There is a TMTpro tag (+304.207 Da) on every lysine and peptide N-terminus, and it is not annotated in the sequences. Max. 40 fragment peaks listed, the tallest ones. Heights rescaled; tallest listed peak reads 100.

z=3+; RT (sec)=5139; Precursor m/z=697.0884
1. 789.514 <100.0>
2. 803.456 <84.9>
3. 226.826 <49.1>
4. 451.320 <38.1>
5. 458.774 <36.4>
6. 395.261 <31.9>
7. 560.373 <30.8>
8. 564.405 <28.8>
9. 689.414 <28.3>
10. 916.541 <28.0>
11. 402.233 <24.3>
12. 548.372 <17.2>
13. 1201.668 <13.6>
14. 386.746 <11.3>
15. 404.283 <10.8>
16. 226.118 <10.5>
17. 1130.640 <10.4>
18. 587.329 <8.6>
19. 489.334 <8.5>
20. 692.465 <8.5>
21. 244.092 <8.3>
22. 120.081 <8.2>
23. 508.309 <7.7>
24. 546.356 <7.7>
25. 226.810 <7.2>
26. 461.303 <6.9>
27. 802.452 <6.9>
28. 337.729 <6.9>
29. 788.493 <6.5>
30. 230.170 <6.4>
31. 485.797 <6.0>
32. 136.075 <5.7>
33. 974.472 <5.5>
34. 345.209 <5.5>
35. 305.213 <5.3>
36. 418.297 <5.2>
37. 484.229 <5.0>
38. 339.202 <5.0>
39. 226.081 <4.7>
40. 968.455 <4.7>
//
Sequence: VGVENLVN(deam)AVPQLK [high]
Modified residues: deamidation on N8
Precursor error: -0.3 ppm
Share of listed intensity explained: 66%
Bonds covered: 12 of 13
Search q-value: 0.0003
Order not fixed by the main ion series: V7-N8
Ions assigned: y1 at 451.32; y2 at 564.41; y3 at 692.47; y4 at 789.51; y4²⁺ at 395.26; b1 at 404.28; b2 at 461.30; b3 at 560.37; b4 at 689.41; b5 at 803.46; b6 at 916.54; b8 at 1130.64; b9 at 1201.67; y4-NH3²⁺ at 386.75; int(EN-H2O) at 226.08; int(PQ) at 226.12; int(EN) at 244.09; int(PQL) at 339.20; intact tag at 305.21

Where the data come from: Digestion was done with trypsin. What were the spectra measured on? Orbitrap Fusion Lumos.